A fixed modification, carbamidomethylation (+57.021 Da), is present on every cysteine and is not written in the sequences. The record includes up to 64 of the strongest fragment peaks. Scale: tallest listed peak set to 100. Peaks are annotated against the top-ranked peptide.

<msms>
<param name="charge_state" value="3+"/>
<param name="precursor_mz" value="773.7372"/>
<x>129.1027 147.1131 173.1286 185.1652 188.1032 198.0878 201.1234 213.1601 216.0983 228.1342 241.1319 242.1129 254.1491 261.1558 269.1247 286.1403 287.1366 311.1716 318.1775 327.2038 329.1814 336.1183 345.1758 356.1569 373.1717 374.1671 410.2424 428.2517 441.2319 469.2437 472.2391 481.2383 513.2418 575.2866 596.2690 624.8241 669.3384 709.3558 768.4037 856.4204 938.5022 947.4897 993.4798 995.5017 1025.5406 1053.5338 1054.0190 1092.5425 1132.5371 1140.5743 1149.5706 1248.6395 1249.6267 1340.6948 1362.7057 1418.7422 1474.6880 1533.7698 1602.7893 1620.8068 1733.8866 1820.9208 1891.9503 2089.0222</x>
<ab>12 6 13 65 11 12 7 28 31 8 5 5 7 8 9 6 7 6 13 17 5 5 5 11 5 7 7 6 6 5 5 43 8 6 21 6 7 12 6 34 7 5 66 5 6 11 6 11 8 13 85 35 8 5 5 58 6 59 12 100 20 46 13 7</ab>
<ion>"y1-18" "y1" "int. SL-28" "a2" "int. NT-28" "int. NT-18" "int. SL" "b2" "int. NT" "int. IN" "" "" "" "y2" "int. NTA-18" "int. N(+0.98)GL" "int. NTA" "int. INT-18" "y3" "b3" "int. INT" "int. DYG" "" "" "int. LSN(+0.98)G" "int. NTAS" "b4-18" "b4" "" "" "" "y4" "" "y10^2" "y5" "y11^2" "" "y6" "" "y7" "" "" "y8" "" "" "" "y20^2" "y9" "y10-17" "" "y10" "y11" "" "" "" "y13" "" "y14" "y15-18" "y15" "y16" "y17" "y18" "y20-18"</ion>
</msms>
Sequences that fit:
  VINTASLSN(+0.98)GLVGVHFIDYGNK (prob. 0.98)
PTMs: deamidation on N9
Molecular formula: C104H163N27O33
Calculated mass: 2318.1907 Da
Precursor error: -0.4 ppm
Matched intensity: 87%
Bond coverage: 19 of 21
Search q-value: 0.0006
Protein match: Maternal protein tudor-like isoform X1 (LOC113498000, A0A7E5VZE7)
Position in protein: 82-103
Species: Trichoplusia ni
Order taken from the database: V1-I2, G10-L11

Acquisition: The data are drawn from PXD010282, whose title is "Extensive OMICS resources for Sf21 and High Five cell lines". Organisms in this study: Spodoptera frugiperda and Trichoplusia ni. Experimental condition: strain: High Five; material: cells; extract: tryptic peptides, high pH reversed-phase prefractionated; method: MaxQuant Andromeda peak list, HCD FTMS. Protein digestion was performed with trypsin. Note that fragments of known charge are reported as if singly charged.